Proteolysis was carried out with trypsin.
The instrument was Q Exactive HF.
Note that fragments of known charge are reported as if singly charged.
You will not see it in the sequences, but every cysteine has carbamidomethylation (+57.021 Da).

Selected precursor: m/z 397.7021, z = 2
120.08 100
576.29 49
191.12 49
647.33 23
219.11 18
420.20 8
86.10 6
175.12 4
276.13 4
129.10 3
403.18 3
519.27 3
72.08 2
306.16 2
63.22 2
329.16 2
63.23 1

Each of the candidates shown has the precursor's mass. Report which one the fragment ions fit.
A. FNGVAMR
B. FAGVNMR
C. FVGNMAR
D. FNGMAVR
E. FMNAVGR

Option B, FAGVNMR. Matched b and y ions stand at 3 for A, 8 for B, 2 for C, 2 for D and 2 for E.

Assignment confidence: secure
Assigned peaks: 72.08 Imm-V, 120.08 Imm-F, 175.12 y1+, 191.12 a2+, 219.11 b2+, 276.13 b3+, 306.16 y2+, 403.18 y3-NH3+, 420.20 y3+, 519.27 y4+, 576.29 y5+, 647.33 y6+